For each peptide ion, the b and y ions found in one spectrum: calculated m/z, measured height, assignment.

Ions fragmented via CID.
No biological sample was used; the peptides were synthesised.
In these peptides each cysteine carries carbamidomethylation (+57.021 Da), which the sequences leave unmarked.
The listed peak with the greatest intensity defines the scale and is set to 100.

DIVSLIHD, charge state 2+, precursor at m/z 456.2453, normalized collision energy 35
134.0448 1 y1
229.1183 40 b2
249.1396 1 y4++
271.1037 6 y2
328.1867 19 b3
342.1898 4 y6++
384.1878 15 y3
389.7265 3 b7++
398.7318 1 y7++
415.2187 4 b4
497.2718 6 y4
528.3028 5 b5
584.3038 45 y5
641.3868 4 b6
683.3723 100 y6
778.4457 4 b7
796.4564 1 y7

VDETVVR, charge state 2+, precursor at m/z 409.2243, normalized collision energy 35
175.1190 19 y1
215.1026 45 b2
274.1874 22 y2
302.1767 2 y5++
344.1452 19 b3
373.2558 24 y3
445.1929 7 b4
474.3035 47 y4
544.2613 6 b5
603.3461 100 y5
643.3297 8 b6
718.3730 29 y6

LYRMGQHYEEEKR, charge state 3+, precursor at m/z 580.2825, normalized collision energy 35
175.1190 10 y1
217.1315 1 b3++
277.1547 1 b2
281.1532 1 y4++
303.2139 45 y2
311.1625 1 b5++
345.6745 1 y5++
375.1918 1 b6++
427.2061 15 y6++
432.2565 9 y3
433.2558 6 b3
443.7213 51 b7++
495.7356 20 y7++
525.2529 47 b8++
561.2991 24 y4
564.2963 8 b4
588.2756 1 y9++
589.7742 8 b9++
621.3177 4 b5
653.7959 10 y10++
654.2955 33 b10++
690.3417 51 y5
718.8168 100 b11++
731.8464 15 y11++
749.3763 28 b6
782.8643 32 b12++
813.3781 7 y12++
853.4050 44 y6
886.4352 25 b7
990.4639 3 y7
1049.4985 2 b8
1118.5225 1 y8
1175.5439 1 y9
1178.5411 1 b9
1307.5837 1 b10
1436.6263 1 b11

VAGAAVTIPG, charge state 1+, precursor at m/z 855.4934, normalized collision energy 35
286.1761 1 y3
299.1714 1 b4
370.2085 3 b5
387.2238 1 y4
469.2769 4 b6
486.2922 1 y5
557.3293 1 y6
570.3246 4 b7
628.3665 1 y7
683.4086 100 b8
685.3879 1 y8
756.4250 1 y9
780.4614 3 b9

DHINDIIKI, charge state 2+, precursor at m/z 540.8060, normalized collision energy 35
253.0931 40 b2
260.1969 34 y2
298.1272 1 b5++
354.6692 1 b6++
358.2211 1 y6++
366.1772 19 b3
373.2809 7 y3
411.2112 1 b7++
475.2587 15 b8++
480.2201 4 b4
483.2926 32 y8++
486.3650 15 y4
595.2471 19 b5
601.3920 3 y5
708.3311 34 b6
715.4349 30 y6
821.4152 100 b7
828.5189 41 y7
949.5101 5 b8

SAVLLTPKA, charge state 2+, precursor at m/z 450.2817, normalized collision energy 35
159.0764 16 b2
218.1499 3 y2
258.1448 46 b3
265.1708 1 y5++
315.2027 27 y3
321.7129 1 y6++
371.2289 95 b4
371.2471 95 y7++
405.7578 1 b8++
406.7657 1 y8++
416.2504 100 y4
484.3130 63 b5
529.3344 83 y5
585.3607 21 b6
642.4185 90 y6
682.4134 1 b7
741.4869 55 y7
810.5084 3 b8
812.5240 1 y8

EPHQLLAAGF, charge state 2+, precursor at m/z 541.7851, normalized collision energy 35
166.0863 41 y1
223.1077 89 y2
227.1026 1 b2
294.1448 49 y3
303.1557 1 b5++
359.6978 1 b6++
364.1616 2 b3
365.1819 52 y4
395.2163 2 b7++
430.7349 17 b8++
459.2456 100 b9++
477.2638 4 y9++
478.2660 13 y5
492.2201 5 b4
591.3501 2 y6
605.3042 8 b5
718.3882 25 b6
719.4086 10 y7
789.4254 36 b7
856.4676 1 y8
860.4625 58 b8
917.4839 26 b9
953.5203 1 y9

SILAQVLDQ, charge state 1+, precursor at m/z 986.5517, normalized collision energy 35
314.2074 3 b3
375.1874 1 y3
385.2445 2 b4
474.2558 2 y4
513.3031 10 b5
602.3144 4 y5
612.3715 43 b6
673.3515 7 y6
725.4556 36 b7
786.4356 13 y7
840.4825 100 b8
899.5197 3 y8

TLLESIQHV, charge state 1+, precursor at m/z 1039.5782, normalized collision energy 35
328.2231 2 b3
383.2037 9 y3
457.2657 5 b4
496.2878 6 y4
544.2977 6 b5
583.3198 24 y5
657.3818 11 b6
712.3624 13 y6
785.4404 14 b7
825.4465 21 y7
922.4993 100 b8
938.5306 2 y8

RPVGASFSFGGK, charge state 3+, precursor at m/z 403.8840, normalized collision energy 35
131.0815 1 y3++
147.1128 4 y1
177.1184 1 b3++
204.1343 9 y2
204.6157 9 y4++
241.1477 15 b5++
248.1317 13 y5++
254.1611 11 b2
261.1557 27 y3
284.6637 44 b6++
321.6659 27 y6++
353.2296 7 b3
358.1979 67 b7++
365.1819 43 y7++
400.7005 1 y8++
408.2242 23 y4
410.2510 12 b4
429.2112 2 y9++
475.2481 15 b9++
478.7455 18 y10++
481.2881 39 b5
495.2562 100 y5
503.7589 5 b10++
527.2719 1 y11++
532.2696 4 b11++
568.3202 21 b6
642.3246 27 y6
715.3886 5 b7
729.3566 11 y7
800.3937 1 y8
802.4206 2 b8
857.4152 1 y9
949.4890 1 b9

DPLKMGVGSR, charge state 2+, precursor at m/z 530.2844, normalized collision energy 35
175.1190 1 y1
213.0870 1 b2
238.1348 1 y5++
262.1510 1 y2
293.1569 1 b5++
319.1725 2 y3
321.6676 1 b6++
326.1711 3 b3
367.7025 4 y7++
371.2018 1 b7++
399.7126 1 b8++
418.2408 1 y4
424.2446 3 y8++
443.2286 1 b9++
454.2660 2 b4
472.7709 100 y9++
475.2623 7 y5
585.3065 2 b5
606.3028 15 y6
642.3279 1 b6
734.3978 8 y7
741.3964 1 b7
798.4178 1 b8
847.4818 1 y8
885.4499 1 b9
944.5346 1 y9

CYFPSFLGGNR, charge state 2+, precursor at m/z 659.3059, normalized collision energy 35
258.6481 1 y5++
289.1619 2 y2
324.1013 22 b2
332.1823 4 y6++
346.1833 2 y3
403.2048 11 y4
424.2247 3 y8++
471.1697 59 b3
497.7589 18 y9++
516.2889 8 y5
568.2224 2 b4
579.2905 1 y10++
663.3573 1 y6
750.3893 4 y7
802.3229 4 b6
847.4421 100 y8
915.4069 7 b7
972.4284 2 b8
994.5105 38 y9
1029.4498 3 b9
1143.4928 2 b10
1157.5739 1 y10